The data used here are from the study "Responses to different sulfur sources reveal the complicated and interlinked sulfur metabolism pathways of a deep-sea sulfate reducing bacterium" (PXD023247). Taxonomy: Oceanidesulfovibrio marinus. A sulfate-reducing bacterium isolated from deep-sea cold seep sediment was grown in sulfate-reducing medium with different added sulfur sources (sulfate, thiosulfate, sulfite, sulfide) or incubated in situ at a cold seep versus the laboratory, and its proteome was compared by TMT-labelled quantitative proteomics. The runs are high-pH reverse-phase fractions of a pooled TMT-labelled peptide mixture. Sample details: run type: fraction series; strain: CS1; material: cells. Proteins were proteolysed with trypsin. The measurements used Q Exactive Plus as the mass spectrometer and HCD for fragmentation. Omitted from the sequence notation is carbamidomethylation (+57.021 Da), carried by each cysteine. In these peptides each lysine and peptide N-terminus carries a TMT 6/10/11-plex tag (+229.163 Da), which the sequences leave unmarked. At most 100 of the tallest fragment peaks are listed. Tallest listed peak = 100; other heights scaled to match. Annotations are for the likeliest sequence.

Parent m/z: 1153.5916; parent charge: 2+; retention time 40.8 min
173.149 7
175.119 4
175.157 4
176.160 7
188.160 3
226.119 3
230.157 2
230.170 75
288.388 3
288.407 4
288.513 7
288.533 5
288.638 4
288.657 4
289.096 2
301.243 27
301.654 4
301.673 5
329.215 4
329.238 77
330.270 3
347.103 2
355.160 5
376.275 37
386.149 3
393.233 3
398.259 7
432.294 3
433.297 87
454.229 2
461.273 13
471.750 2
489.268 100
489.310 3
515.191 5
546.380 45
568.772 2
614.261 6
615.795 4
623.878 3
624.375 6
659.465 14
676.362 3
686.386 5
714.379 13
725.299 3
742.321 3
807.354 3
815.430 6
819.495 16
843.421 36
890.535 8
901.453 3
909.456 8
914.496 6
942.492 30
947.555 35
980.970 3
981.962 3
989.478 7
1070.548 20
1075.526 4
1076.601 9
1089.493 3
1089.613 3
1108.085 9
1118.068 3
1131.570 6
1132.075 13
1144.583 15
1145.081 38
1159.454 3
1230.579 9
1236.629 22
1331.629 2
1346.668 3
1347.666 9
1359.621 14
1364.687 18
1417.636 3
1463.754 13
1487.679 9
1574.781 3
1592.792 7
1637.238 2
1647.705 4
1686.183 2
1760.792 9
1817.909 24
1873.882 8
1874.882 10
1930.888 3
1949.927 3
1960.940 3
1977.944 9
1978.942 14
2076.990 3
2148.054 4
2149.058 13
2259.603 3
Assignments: 376.275 [y1], 433.297 [y2], 546.380 [y3], 659.465 [y4], 819.495 [y5], 890.535 [y6], 947.555 [y7], 1076.601 [y8], 1236.629 [y9], 1364.687 [y10], 1463.754 [y11], 1592.792 [y12], 1817.909 [y14], 909.456 [y14(2+)], 1977.944 [y15], 989.478 [y15(2+)], 329.238 [b1], 489.268 [b2], 714.379 [b4], 843.421 [b5], 942.492 [b6], 1070.548 [b7], 1230.579 [b8], 1359.621 [b9], 1487.679 [b11], 1647.705 [b12], 1760.792 [b13], 1873.882 [b14], 1930.888 [b15], 1346.668 [y10-H2O], 1347.666 [y10-NH3], 1574.781 [y12-H2O], 301.243 [a1], 461.273 [a2], 686.386 [a4], 815.430 [a5], 914.496 [a6], 1331.629 [a9], 1144.583 [precursor-H2O(2+)], 1145.081 [precursor-NH3(2+)], 226.119 [int(PQ)], 289.096 [int(QC)], 347.103 [int(CEG)], 355.160 [int(PQE)], 386.149 [int(CPQ)], 454.229 [int(PQEV)], 515.191 [int(CPQE)], 742.321 [int(PQEVQC)], 230.170 [whole tag], 1874.882 [b14 M+1], 1978.942 [y15 M+1]
Best match: VCPQEVQCEGACILGK
Chance of being right: 99%
PTMs: only the fixed ones
Chemical formula: C91[13C]8H166N24[15N]2O30S3
Theoretical neutral mass: 2305.1634 Da
Mass error: +2.3 ppm
Intensity explained: 82%
Cleavages seen: 14 of 15
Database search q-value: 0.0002
Protein: Glutamate synthase (NADPH), homotetrameric (gltA, A0A6P1ZBI1)
Protein positions: 102-117
Taxon: Oceanidesulfovibrio marinus
Neutral mass: 2305.169 Da